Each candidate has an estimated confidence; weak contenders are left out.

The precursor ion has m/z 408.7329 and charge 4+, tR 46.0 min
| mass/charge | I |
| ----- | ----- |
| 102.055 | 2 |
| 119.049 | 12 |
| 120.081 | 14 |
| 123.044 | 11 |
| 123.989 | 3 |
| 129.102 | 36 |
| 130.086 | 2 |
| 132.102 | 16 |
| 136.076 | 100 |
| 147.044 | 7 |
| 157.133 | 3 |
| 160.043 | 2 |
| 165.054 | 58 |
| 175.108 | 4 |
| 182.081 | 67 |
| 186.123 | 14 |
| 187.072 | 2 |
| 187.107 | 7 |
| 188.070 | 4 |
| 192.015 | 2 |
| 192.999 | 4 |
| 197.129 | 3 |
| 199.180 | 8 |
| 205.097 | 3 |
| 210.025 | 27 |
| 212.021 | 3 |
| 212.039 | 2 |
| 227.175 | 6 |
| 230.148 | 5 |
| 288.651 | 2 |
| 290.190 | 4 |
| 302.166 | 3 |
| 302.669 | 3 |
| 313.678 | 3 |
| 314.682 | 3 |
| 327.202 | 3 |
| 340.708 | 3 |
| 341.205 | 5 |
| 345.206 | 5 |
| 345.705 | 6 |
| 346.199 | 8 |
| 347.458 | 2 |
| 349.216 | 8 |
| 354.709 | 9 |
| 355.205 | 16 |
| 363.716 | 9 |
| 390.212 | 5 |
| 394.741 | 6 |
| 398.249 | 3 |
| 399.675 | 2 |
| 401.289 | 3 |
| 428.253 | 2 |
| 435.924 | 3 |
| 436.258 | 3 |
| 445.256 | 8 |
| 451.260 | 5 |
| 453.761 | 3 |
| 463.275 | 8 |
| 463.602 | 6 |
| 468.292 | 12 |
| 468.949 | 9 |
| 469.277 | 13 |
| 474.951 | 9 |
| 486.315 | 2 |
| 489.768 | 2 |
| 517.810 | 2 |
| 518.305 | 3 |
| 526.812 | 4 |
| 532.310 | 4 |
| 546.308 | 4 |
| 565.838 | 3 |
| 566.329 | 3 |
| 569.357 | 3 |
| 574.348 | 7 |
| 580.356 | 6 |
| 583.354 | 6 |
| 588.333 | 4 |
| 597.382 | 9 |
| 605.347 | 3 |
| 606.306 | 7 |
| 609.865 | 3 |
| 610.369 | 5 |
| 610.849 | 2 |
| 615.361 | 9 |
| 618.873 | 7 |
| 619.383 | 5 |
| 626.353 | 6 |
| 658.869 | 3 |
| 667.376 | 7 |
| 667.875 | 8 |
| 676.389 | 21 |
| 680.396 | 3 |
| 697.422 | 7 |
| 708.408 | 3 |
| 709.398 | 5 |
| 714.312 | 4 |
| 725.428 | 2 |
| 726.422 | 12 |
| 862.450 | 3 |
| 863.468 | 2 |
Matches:
1) QLRAKEPTKLADVY 0.99
Molecular formula: C73H122N20O22; Monoisotopic mass: 1630.9043 Da; Intensity explained: 41%; Bonds covered: 8 of 13; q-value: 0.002; Protein match: Glial fibrillary acidic protein (GFAP, P14136); Location: 103-116; Order taken from the database: Q1-R3, A4-K5, P7-K9
Assignments: 182.081 is y1 +Y, 398.249 is b3 +QLR, 597.382 is b5 +AK, 726.422 is b6 +E, 363.716 is b6^2, 526.812 is b9^2 +PTK, 583.354 is b10^2 +L, 618.873 is b11^2 +A, 676.389 is b12^2 +D, 451.260 is b12^3, 580.356 is b5-NH3, 290.190 is b5-H2O^2, 708.408 is b6-H2O, 709.398 is b6-NH3, 354.709 is b6-H2O^2, 355.205 is b6-NH3^2, 453.761 is b8-H2O^2, 517.810 is b9-H2O^2, 518.305 is b9-NH3^2, 574.348 is b10-H2O^2, 609.865 is b11-H2O^2, 667.376 is b12-H2O^2, 667.875 is b12-NH3^2, 327.202 is internal-PTK, 428.253 is internal-KLAD, 626.353 is internal-PTKLAD, 102.055 is imm E, 136.076 is imm Y

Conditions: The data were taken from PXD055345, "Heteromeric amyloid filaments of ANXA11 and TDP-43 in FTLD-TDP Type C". The biological material was derived from Homo sapiens. Sample details: material: prefrontal cortex, sarkosyl-insoluble filament extract; clinical group: FTLD-TDP type C; extract: sarkosyl-insoluble, chymotrypsin digest; fraction: 3. Digestion protease: chymotrypsin. Instrument used: Q Exactive Plus. Fragmentation used: HCD.